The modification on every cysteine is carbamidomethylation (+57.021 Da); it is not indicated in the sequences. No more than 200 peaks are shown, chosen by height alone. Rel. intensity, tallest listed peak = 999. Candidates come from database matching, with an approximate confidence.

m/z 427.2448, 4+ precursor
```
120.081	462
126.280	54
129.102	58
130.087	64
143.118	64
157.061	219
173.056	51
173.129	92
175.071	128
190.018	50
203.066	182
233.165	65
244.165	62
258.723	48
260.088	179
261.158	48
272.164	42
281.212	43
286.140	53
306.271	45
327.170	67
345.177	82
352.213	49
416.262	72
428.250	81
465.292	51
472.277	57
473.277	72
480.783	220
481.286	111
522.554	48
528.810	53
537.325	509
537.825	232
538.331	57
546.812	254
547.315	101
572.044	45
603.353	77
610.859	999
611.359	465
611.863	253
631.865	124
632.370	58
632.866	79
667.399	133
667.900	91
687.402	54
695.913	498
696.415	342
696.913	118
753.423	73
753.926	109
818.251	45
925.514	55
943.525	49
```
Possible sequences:
#1 LSDGLFLETSRRLAK (confidence 99%)
Calculated mass: 1704.9523 Da
Error: -1.3 ppm
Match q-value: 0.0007
Source protein: Isocitrate dehydrogenase [NAD] subunit gamma, mitochondrial-like (LOC113502727, A0A7E5WHI0)
Position in protein: 229-243
Observed mass: 1704.950 Da
Order not shown by the fragments: L1-S2, T9-K15
Peak labels:
120.081 F immonium
129.102 y1-18
130.087 y1-17
173.056 int. DG
173.129 a2
175.071 int. SD-28
203.066 int. SD
233.165 int. LF-28
260.088 int. SDG
261.158 int. LF
286.140 int. DGL
416.262 y7(2+)
480.783 y8(2+)
481.286 y8(2+) M+1
528.810 y9-17(2+)
537.325 y9(2+)
537.825 y9(2+) M+1
538.331 y9(2+) M+2
610.859 y10(2+)
611.359 y10(2+) M+1
611.863 y10(2+) M+2
667.399 y11(2+)
667.900 y11(2+) M+1
687.402 y12-17(2+)
695.913 y12(2+)
696.415 y12(2+) M+1
696.913 y12(2+) M+2
753.423 y13(2+)
753.926 y13(2+) M+1
943.525 y8-17

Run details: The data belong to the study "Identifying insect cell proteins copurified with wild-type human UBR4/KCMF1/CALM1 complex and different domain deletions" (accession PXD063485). The biological source of the sample is Trichoplusia ni. Sample details: strain: High Five cells; material: purified recombinant human UBR4/KCMF1/CALM1 complex with copurified insect proteins; extract: HisTrap affinity and size-exclusion purification. The digesting enzyme was trypsin. The measurements used Orbitrap Exploris 480 as the mass spectrometer and HCD for fragmentation.